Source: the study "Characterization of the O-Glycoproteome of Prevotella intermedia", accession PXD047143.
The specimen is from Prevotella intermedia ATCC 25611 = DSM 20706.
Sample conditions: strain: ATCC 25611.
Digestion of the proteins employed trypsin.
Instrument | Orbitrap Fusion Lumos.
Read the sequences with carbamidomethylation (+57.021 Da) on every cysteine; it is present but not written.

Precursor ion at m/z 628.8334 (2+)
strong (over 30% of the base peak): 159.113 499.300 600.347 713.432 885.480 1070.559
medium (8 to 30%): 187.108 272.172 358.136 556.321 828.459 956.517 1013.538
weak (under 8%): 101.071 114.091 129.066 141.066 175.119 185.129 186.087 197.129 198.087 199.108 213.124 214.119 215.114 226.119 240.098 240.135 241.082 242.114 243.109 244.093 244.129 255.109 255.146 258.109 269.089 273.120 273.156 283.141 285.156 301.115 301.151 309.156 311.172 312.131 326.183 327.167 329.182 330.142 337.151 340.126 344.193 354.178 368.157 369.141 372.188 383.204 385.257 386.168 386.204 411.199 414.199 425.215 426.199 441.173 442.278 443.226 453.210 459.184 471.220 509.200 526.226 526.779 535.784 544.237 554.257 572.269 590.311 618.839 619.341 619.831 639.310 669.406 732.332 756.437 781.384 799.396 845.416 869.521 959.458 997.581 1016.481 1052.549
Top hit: SVGGAGDITGGLPR
Conf.: 0.99
Could also be: none
Chemical formula: C52H89N17O19
Precursor error: +0.1 ppm
Intensity explained: 80%
Cleavages seen: 12 of 13
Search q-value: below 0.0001
Protein: DNA-directed RNA polymerase subunit beta' (rpoC, A0A2G9IHY2)
Measured neutral mass: 1255.652 Da
Order not fixed by the main ion series: S1-V2
Ions assigned: 101.071 (int GA-28), 129.066 (int GA), 159.113 (a2), 175.119 (y1), 186.087 (int GGA), 187.108 (b2), 214.119 (int VGG), 226.119 (b3-18), 243.109 (int GGAG), 244.093 (int AGD), 244.129 (b3), 255.146 (y2-17), 272.172 (y2), 273.156 (a4), 283.141 (b4-18), 285.156 (int VGGA), 301.115 (int GAGD), 301.151 (b4), 329.182 (int ITGG), 344.193 (a5), 354.178 (b5-18), 372.188 (b5), 385.257 (y3), 411.199 (b6-18), 442.278 (y4), 499.300 (y5), 526.226 (b7-18), 526.779 (y12-18^2+), 535.784 (y12^2+), 544.237 (b7), 600.347 (y6), 619.831 (precursor-18^2+), 639.310 (b8-18), 713.432 (y7), 828.459 (y8), 885.480 (y9), 956.517 (y10), 1013.538 (y11), 1052.549 (y12-18), 1070.559 (y12)
Looks chimeric with: QEQLSIPVNAR (2+), giving 258.109 (b2), 386.168 (b3), 556.321 (y5), 669.406 (y6), 756.437 (y7), 869.521 (y8), 997.581 (y9)